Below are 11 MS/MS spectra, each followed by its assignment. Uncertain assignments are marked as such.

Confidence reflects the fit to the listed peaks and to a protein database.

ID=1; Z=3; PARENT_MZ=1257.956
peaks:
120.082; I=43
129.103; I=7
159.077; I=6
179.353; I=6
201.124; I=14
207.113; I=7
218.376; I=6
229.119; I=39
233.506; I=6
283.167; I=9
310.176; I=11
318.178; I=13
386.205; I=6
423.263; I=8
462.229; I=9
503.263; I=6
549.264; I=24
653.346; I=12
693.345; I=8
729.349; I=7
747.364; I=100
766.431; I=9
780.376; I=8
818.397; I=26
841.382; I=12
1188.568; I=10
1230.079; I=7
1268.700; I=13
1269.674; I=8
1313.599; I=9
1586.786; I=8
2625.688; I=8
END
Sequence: FAEENHLSFIETSALDATN[Deamidated]VELAFQNILTEIYK
Probability correct: 0.30
Also possible: FAEENHLSFIETSALDATNVELAFQN[Deamidated]ILTEIYK [0.15]; FAEENHLSFIETSALDATNVELAFQNILTEIYK picked at isotope +1 [0.10]; another sequence or form [0.45]
The extra dalton could be deamidation or an isotope peak.
Identified fragments under the best match:
310.18  y2 +YK
423.26  y3 +I
653.35  y5 +TE
766.43  y6 +L
1268.70  y10
841.38  b7
1188.57  b10 +SFI
129.10  y1-H2O
318.18  y5-H2O++
503.26  int(FQNI)
120.08  imm F

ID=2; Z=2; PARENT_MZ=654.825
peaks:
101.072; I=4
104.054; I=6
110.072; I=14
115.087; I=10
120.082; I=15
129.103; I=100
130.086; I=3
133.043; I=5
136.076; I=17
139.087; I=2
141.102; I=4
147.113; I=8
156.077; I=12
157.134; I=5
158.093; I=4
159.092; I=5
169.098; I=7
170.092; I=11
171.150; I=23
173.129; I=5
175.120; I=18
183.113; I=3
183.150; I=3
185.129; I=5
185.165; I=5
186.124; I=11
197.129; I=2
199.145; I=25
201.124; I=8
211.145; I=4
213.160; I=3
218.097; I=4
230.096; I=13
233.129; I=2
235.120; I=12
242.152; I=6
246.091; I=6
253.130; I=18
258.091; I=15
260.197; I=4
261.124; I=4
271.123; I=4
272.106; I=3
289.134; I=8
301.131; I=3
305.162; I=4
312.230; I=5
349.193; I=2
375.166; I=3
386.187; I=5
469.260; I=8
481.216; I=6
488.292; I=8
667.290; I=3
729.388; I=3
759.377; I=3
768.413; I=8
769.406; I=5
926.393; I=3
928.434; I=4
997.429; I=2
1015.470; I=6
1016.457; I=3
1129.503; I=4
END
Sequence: VVIAGAMWNNPH
Probability correct: 0.99
Identified fragments:
156.08  y1 +H
253.13  y2 +P
481.22  y4 +NN
667.29  y5 +W
926.39  y8 +GAM
997.43  y9 +A
199.15  b2 +VV
312.23  b3 +I
235.12  y2-H2O
171.15  a2
242.15  int(IAG)
104.05  imm M
110.07  imm H
159.09  imm W

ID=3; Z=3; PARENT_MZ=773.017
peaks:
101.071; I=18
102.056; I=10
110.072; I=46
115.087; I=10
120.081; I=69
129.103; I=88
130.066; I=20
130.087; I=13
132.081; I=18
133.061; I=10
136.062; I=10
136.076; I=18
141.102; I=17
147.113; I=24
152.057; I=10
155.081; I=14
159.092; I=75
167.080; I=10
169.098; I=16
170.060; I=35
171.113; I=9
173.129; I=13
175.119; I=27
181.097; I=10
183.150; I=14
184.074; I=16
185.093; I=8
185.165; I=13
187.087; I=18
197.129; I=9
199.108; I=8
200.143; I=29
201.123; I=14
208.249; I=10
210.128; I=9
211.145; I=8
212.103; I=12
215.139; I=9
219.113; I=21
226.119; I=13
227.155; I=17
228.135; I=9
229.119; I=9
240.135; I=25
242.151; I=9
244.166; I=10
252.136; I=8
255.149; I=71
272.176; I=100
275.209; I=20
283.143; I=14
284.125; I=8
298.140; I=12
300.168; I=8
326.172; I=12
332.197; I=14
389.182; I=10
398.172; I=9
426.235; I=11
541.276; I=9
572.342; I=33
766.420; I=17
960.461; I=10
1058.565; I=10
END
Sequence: WIDTSSEFGHGAFQT[Phospho]PAEKK picked at isotope +1
Probability correct: 0.85
Also possible: another sequence or form [0.15]
Identified fragments:
147.11  y1 +K
275.21  y2 +K
572.34  y5 +PAE
300.17  b2 +WI
129.10  y1-H2O
130.09  y1-NH3
1058.57  y10-H3PO4
272.18  a2
298.14  int(PAE)
426.24  int(PAEK)
101.07  imm Q
102.06  imm E
110.07  imm H
120.08  imm F
159.09  imm W

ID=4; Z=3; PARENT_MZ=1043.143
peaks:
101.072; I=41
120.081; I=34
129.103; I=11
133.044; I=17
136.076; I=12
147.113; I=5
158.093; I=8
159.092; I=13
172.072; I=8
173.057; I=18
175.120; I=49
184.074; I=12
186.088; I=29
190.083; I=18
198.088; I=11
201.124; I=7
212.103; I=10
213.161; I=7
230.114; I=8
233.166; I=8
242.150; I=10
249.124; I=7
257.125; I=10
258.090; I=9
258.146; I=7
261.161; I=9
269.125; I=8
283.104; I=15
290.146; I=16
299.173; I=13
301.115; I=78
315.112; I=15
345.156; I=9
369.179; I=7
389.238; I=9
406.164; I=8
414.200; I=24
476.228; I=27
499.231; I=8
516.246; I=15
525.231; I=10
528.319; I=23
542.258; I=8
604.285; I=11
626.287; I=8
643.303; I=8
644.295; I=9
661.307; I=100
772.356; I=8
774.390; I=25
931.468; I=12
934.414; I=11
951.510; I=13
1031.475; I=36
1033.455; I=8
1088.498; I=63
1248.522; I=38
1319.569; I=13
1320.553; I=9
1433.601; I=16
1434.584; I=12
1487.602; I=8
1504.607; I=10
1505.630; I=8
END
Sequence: DGQLQTFEEFGGTVLANAC[Carbamidomethyl]GPC[Carbamidomethyl]IGQWDR picked at isotope +1
Probability correct: 0.65
Also possible: DGQLQTFEEFGGTVLAN[Deamidated]AC[Carbamidomethyl]GPC[Carbamidomethyl]IGQWDR [0.35]
The extra dalton could be deamidation or an isotope peak.
Identified fragments under the best match:
175.12  y1 +R
290.15  y2 +D
476.23  y3 +W
604.29  y4 +Q
661.31  y5 +G
774.39  y6 +I
934.41  y7 +C[Carbamidomethyl]
1031.48  y8 +P
516.25  y8++
1088.50  y9 +G
1248.52  y10 +C[Carbamidomethyl]
1319.57  y11 +A
1433.60  y12 +N
173.06  b2 +DG
301.12  b3 +Q
414.20  b4 +L
542.26  b5 +Q
643.30  b6 +T
158.09  y1-NH3
1487.60  y13-NH3
283.10  b3-H2O
525.23  b5-NH3
626.29  b6-NH3
772.36  b7-H2O
186.09  int(GQ)
201.12  int(TV)
212.10  int(QT-H2O)
213.16  int(VL)
230.11  int(QT)
242.15  int(QL)
249.12  int(TF)
257.13  int(ANA)
258.09  int(PC[Carbamidomethyl])
258.15  int(GTV)
299.17  int(GQL)
315.11  int(C[Carbamidomethyl]GP)
406.16  int(FEE)
101.07  imm Q
120.08  imm F
133.04  imm C(cam)
159.09  imm W

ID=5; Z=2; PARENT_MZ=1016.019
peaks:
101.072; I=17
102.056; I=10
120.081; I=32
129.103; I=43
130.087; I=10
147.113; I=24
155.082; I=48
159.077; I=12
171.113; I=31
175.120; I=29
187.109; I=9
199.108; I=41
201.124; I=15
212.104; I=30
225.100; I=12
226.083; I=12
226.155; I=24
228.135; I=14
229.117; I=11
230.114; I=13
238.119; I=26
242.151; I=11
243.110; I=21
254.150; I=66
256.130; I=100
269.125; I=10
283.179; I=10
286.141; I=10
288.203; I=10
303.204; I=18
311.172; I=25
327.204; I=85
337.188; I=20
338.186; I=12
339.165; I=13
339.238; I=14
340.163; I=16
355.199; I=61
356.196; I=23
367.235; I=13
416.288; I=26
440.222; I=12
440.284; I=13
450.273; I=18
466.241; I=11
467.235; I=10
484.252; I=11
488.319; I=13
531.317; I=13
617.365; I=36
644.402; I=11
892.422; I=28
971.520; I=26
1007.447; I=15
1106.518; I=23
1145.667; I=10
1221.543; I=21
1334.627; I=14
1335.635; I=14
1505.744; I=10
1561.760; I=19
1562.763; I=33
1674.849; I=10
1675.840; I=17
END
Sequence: TPGVIGGLLDVDC[Carbamidomethyl]DESIIR picked at isotope +2
Probability correct: 0.99
Identified fragments:
175.12  y1 +R
288.20  y2 +I
488.32  y4 +SI
617.37  y5 +E
892.42  y7 +C[Carbamidomethyl]D
1007.45  y8 +D
1106.52  y9 +V
1221.54  y10 +D
1334.63  y11 +L
1561.76  y14 +GGL
1674.85  y15 +I
199.11  b2 +TP
256.13  b3 +G
355.20  b4 +V
238.12  b3-H2O
337.19  b4-H2O
450.27  b5-H2O
171.11  a2
228.14  a3
327.20  a4
254.15  int(PGV)
367.24  int(PGVI)
102.06  imm E
1335.64  y11 M+1
1562.76  y14 M+1
1675.84  y15 M+1

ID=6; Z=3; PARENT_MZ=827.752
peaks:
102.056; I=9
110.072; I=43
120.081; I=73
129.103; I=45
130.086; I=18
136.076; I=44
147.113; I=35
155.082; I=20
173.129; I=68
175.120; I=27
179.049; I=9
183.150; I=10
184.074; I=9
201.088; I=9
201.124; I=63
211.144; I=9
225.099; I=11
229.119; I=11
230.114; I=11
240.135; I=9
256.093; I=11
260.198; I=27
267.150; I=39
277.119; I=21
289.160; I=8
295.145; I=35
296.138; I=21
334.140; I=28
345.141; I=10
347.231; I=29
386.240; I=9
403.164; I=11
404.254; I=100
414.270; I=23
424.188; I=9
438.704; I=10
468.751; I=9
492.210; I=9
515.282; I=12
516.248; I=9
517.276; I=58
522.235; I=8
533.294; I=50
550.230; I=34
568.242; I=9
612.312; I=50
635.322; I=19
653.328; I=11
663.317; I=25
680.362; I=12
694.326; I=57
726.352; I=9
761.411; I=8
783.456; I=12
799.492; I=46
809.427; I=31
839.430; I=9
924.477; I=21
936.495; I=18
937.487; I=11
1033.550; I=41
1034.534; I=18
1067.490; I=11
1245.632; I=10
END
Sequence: VEPEDHHFLLTEPPLNPPENR picked at isotope +1
Probability correct: 0.90
Identified fragments:
175.12  y1 +R
289.16  y2 +N
612.31  y5 +PPE
726.35  y6 +N
839.43  y7 +L
936.50  y8 +P
468.75  y8++
1033.55  y9 +P
517.28  y9++
229.12  b2 +VE
1245.63  y11-H2O
680.36  y12-NH3++
201.12  a2
102.06  imm E
110.07  imm H
120.08  imm F

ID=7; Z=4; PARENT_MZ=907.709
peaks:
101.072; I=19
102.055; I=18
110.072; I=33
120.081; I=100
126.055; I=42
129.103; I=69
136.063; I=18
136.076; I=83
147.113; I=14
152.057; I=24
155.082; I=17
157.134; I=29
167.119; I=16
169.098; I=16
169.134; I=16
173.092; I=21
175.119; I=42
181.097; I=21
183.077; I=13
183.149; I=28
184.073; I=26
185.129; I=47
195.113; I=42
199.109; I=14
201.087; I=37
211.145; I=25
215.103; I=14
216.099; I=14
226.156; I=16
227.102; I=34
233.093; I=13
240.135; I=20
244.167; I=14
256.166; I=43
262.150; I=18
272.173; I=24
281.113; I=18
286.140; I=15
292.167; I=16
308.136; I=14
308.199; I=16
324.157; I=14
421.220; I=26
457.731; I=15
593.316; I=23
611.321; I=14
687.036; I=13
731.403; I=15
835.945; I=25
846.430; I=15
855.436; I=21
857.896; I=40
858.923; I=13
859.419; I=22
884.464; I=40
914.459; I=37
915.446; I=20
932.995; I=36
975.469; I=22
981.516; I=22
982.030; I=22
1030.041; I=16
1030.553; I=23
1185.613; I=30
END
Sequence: S[Phospho]HTLPPIYSAPEPPPPPPPPKYPIEDLQVESR picked at isotope +2
Probability correct: 0.65
Also possible: SHTLPPIY[Phospho]SAPEPPPPPPPPKYPIEDLQVESR picked at isotope +2 [0.15]; SHT[Phospho]LPPIYSAPEPPPPPPPPKYPIEDLQVESR picked at isotope +2 [0.10]
Too few site-determining ions to place the modification firmly.
Identified fragments under the best match:
175.12  y1 +R
262.15  y2 +S
731.40  y6
846.43  y7 +D
975.47  y8 +E
1185.61  y10 +PI
593.32  y10++
835.95  y14++
884.46  y15++ +P
933.00  y16++ +P
981.52  y17++ +P
1030.04  y18++ +P
687.04  y18+++
308.14  b3-H3PO4
421.22  b4-H3PO4
292.17  int(PPP)
308.20  int(LPP)
324.16  int(PEP)
101.07  imm Q
102.06  imm E
110.07  imm H
136.08  imm Y

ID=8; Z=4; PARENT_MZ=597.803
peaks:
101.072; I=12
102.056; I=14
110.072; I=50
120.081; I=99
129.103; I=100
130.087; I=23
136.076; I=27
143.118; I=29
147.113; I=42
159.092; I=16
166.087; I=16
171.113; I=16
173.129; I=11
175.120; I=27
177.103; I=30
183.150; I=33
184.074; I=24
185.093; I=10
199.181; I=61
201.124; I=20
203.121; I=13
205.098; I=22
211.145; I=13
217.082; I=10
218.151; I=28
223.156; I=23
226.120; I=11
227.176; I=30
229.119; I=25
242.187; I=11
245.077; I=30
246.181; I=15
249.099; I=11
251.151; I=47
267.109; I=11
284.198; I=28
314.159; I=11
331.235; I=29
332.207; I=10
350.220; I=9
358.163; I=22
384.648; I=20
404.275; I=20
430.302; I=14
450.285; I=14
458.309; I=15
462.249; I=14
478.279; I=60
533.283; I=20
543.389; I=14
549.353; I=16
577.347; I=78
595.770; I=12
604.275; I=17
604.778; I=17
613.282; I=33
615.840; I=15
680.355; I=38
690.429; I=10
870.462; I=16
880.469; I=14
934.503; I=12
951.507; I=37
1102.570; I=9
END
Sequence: EHQKGNQTSTNPIASIFAWTR picked at isotope +2
Probability correct: 0.85
Also possible: another sequence or form [0.15]
Identified fragments:
175.12  y1 +R
462.25  y3 +WT
533.28  y4 +A
680.36  y5 +F
880.47  y7 +SI
951.51  y8 +A
267.11  b2 +EH
613.28  b11++
249.10  b2-H2O
604.28  b11-H2O++
102.06  a1
101.07  imm Q
110.07  imm H
120.08  imm F
159.09  imm W
604.78  b11-H2O++ M+1

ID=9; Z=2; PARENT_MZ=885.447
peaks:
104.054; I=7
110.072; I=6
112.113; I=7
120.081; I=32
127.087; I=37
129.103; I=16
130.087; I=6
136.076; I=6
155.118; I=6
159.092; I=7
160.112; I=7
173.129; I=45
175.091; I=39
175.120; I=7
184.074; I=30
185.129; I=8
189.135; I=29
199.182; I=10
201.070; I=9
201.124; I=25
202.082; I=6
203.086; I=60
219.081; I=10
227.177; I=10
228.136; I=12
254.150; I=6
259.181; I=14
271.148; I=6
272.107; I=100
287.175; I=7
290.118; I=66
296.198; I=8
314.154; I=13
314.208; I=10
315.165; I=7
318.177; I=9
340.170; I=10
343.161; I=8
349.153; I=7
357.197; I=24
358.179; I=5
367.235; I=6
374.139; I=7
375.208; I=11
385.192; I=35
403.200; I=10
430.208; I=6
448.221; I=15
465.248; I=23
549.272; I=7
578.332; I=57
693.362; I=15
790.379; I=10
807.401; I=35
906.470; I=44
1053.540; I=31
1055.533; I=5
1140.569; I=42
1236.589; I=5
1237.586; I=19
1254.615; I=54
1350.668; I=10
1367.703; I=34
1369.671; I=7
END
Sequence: AMSILNSFVNDIFE[Methyl]R
Probability correct: 0.60
Also possible: AMSILNSFVNDIFER[Methyl] [0.30]
Too few site-determining ions to place the modification firmly.
Identified fragments under the best match:
175.12  y1 +R
318.18  y2 +E[Methyl]
465.25  y3 +F
578.33  y4 +I
693.36  y5 +D
807.40  y6 +N
906.47  y7 +V
1053.54  y8 +F
1140.57  y9 +S
1254.62  y10 +N
1367.70  y11 +L
203.09  b2 +AM
290.12  b3 +S
403.20  b4 +I
448.22  y3-NH3
790.38  y6-NH3
1237.59  y10-NH3
1350.67  y11-NH3
272.11  b3-H2O
385.19  b4-H2O
175.09  a2
375.21  a4
173.13  int(SI-CO)
184.07  int(NS-H2O)
199.18  int(IL-CO)
201.07  int(MS-H2O)
201.12  int(SI)
202.08  int(NS)
219.08  int(MS)
227.18  int(IL)
228.14  int(LN)
296.20  int(SIL-H2O)
314.21  int(SIL)
315.17  int(LNS)
343.16  int(NDI)
349.15  int(NSF)
104.05  imm M
120.08  imm F

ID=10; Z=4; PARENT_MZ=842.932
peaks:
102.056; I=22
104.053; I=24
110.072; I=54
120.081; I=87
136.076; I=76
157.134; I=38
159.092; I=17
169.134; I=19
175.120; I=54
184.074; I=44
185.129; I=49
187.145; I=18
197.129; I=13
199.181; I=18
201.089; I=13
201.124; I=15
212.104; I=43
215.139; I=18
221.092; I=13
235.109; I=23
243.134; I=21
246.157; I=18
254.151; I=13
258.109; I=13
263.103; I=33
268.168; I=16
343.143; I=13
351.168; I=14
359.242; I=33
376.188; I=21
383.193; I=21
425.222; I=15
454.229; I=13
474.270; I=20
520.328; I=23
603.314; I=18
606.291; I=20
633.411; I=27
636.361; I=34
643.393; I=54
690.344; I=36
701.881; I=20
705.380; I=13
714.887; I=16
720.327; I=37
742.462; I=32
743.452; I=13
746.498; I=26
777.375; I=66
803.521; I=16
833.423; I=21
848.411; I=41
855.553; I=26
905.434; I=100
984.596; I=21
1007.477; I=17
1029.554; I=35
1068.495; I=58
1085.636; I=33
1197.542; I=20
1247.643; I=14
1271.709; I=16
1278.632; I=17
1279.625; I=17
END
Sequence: ILGVHIIGPNAGEMIAEGTLALEYGASSEDIAR picked at isotope +1
Probability correct: 0.99
Identified fragments:
175.12  y1 +R
246.16  y2 +A
359.24  y3 +I
474.27  y4 +D
603.31  y5 +E
690.34  y6 +S
777.38  y7 +S
848.41  y8 +A
905.43  y9 +G
1068.50  y10 +Y
1197.54  y11 +E
520.33  b5
633.41  b6 +I
746.50  b7 +I
803.52  b8 +G
1085.64  b11 +PNA
1271.71  b13 +GE
636.36  b13++
701.88  b14++ +M
1029.55  b21++
199.18  a2
157.13  int(IA-CO)
185.13  int(IA)
187.15  int(TL-CO)
197.13  int(TL-H2O)
201.09  int(AE)
212.10  int(PN)
215.14  int(TL)
221.09  int(YG)
243.13  int(LE)
258.11  int(AGE)
268.17  int(IGP)
102.06  imm E
104.05  imm M
110.07  imm H
136.08  imm Y

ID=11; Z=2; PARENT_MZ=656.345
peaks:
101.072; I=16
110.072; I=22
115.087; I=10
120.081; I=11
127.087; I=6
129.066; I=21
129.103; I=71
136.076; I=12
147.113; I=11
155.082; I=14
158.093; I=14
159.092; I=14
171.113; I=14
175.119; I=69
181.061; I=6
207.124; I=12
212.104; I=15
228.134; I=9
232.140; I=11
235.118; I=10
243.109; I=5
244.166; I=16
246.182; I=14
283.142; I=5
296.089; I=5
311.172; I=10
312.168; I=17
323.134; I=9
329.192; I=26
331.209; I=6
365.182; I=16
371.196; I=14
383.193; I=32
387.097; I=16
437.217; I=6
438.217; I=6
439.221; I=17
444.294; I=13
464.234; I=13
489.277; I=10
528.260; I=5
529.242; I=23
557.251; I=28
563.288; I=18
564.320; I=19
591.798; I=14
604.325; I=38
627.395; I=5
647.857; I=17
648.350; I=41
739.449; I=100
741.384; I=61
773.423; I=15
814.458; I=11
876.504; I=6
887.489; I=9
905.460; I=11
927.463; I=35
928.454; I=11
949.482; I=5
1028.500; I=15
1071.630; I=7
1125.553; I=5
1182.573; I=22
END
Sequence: KGPTWHC[Carbamidomethyl]IVGR picked at isotope +1
Probability correct: 0.99
Identified fragments:
175.12  y1 +R
232.14  y2 +G
331.21  y3 +V
444.29  y4 +I
604.33  y5 +C[Carbamidomethyl]
741.38  y6 +H
371.20  y6++
927.46  y7 +W
464.23  y7++
1028.50  y8 +T
1125.55  y9 +P
563.29  y9++
1182.57  y10 +G
591.80  y10++
158.09  y1-NH3
110.07  imm H
159.09  imm W

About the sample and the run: The sample derives from Neurospora crassa. Protease for the digest: trypsin. Instrument | Q Exactive.